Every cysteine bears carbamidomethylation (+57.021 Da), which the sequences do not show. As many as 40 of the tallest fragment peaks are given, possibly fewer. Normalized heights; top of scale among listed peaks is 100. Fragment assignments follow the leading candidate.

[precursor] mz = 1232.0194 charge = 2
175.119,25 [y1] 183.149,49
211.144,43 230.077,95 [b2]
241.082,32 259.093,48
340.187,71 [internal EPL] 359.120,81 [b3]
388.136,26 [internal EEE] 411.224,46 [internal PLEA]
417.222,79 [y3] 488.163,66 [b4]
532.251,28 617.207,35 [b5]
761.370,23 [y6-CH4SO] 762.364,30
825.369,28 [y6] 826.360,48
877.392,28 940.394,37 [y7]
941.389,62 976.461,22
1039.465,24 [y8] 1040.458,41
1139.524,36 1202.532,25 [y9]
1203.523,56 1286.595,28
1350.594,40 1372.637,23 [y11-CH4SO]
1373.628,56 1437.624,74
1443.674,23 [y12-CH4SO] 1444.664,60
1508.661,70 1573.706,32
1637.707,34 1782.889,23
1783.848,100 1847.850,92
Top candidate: NDEEEPLEASFYVDFM[+15.9949]NNQR
Probability: 0.99
Matched intensity: 38%; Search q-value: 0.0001; Order taken from the database: N1-D2, P6-F11, F15-N17, N18-Q19

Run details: The analysed material came from Bombyx mori. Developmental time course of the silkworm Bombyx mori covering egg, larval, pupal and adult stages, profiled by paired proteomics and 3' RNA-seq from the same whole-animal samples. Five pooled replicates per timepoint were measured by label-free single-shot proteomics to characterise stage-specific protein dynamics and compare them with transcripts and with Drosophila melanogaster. Sample conditions: material: whole animal; time: egg, freshly laid (white); stage: egg. Proteolysis: trypsin. The instrument in this experiment was Orbitrap Exploris 480; ions were fragmented by HCD.